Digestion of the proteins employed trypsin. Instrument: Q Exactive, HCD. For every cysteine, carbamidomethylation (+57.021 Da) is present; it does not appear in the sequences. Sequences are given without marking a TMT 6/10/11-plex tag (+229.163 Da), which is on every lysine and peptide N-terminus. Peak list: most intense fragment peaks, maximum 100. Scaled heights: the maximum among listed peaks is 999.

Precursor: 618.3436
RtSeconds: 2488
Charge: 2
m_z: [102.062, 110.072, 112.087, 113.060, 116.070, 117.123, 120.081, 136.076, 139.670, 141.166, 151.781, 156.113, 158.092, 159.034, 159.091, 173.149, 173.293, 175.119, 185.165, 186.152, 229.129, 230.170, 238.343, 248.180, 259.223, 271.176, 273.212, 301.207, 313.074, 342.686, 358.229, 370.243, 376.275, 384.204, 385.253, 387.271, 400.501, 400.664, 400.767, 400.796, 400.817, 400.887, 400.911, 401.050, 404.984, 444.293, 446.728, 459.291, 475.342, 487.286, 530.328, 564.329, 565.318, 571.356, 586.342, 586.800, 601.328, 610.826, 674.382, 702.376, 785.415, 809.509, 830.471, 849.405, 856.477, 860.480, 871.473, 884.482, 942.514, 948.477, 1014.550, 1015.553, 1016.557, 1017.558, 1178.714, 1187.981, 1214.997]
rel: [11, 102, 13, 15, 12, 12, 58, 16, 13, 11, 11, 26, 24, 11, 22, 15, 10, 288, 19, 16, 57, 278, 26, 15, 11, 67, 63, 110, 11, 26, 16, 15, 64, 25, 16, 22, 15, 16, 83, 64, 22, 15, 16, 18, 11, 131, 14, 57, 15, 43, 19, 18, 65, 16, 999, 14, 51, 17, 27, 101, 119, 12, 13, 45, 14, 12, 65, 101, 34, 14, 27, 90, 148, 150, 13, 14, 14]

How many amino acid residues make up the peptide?
Residue count: 8.

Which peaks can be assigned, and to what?
112.09 imm. R-NH3; 158.09 y1-NH3; 159.09 imm. W; 175.12 y1; 230.17 whole tag; 271.18 y2-NH3; 273.21 a1; 301.21 b1; 370.24 y3-NH3; 387.27 y3; 459.29 a2; 487.29 b2; 571.36 y5-CH4SO; 586.34 precursor-CH4SO++; 601.33 b3; 674.38 a4; 702.38 b4; 785.42 b5-CH4SO; 849.41 b5; 871.47 y7-CH4SO; 884.48 b6-CH4SO; 948.48 b6

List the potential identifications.
AWNTM(ox)VLR, 0.99

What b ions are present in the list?
b1, b2, b3, b4, b5 and b6.

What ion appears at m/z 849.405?
Ion b5 is the peak at m/z 849.405: the first 5 residues (AWNTM), charge 1+.